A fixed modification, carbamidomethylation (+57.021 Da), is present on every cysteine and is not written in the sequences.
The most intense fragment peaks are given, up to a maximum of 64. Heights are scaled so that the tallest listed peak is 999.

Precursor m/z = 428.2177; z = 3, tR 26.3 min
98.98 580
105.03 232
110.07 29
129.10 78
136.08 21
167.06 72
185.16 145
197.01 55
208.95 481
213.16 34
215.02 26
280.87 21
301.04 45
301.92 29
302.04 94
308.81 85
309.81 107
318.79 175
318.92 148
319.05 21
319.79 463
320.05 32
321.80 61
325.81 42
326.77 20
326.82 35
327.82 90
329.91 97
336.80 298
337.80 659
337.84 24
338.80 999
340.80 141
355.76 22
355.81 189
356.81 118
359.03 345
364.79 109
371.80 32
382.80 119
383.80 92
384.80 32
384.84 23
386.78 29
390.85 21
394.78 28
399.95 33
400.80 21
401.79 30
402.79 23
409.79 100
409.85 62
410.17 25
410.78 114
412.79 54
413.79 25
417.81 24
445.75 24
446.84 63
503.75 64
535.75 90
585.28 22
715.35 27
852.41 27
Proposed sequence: LVAM[+15.9949]HCHLGTK
Chance of being right: 0.90
Monoisotopic mass: 1281.6322 Da
Precursor error: -0.7 ppm
Explained intensity: 7%
Bond coverage: 4 of 10
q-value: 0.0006
Precursor neutral mass: 1281.631 Da
Order taken from the database: A3-M4, C6-K11
Fragment assignments:
- y6, 715.35
- y7, 852.41
- y9++, 535.75
- y10++, 585.28
- b2, 213.16
- y1-H2O, 129.10
- y9-CH4SO++, 503.75
- a2, 185.16
- Imm-H, 110.07

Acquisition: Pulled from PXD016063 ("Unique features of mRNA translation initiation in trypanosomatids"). Species in the dataset: Leishmania tarentolae and Trypanosoma cruzi strain CL Brener. Cleavage enzyme: trypsin. Instrument used: Q Exactive.